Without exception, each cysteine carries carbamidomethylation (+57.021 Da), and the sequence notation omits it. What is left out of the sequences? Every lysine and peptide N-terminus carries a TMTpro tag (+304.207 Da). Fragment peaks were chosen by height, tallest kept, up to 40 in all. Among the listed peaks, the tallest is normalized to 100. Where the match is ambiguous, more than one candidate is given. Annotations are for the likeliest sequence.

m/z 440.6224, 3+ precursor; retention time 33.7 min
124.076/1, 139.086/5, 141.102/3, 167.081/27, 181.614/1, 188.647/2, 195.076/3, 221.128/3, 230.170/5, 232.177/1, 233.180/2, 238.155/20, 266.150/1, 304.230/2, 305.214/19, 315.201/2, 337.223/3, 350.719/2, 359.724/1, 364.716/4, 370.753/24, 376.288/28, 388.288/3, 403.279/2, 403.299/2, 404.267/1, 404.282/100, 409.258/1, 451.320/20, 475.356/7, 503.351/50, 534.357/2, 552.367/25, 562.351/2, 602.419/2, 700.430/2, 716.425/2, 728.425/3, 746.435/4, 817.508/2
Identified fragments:
* 404.282 = b1
* 503.351 = b2
* 376.288 = a1
* 167.081 = int(S(-h2o)P)
* 552.367 = y2
* 451.320 = y1
* 305.214 = tag ion
* 475.356 = a2
* 139.086 = int(S(-h2o)P-CO)
* 350.719 = y4-H2O++
* 534.357 = y2-H2O
* 602.419 = b3
* 700.430 = y4-H2O
* 817.508 = y5
* 359.724 = y4++
* 409.258 = y5++
* 266.150 = int(VS(-h2o)P)
Top hit: VVVS(-h2o)PTK - 85%
Chemical formula: C49[13C]14H108N10[15N]4O15
Error: -1.2 ppm
Share of listed intensity explained: 75%
Backbone bonds with an ion: 5 of 6
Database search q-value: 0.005
Protein match: Nucleolin (NCL, P19338)
Protein positions: 64-70
Taxon: Homo sapiens
Measured neutral mass: 1318.845 Da
Residues whose order the peaks leave open: S4-P5

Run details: Source species: Homo sapiens. Sample conditions: strain: RPE1; material: cells; tmt mix: wild type and Cdh1 mutant, barasertib and untreated. The sample was digested using trypsin. Instrument and fragmentation method: Orbitrap Eclipse, HCD.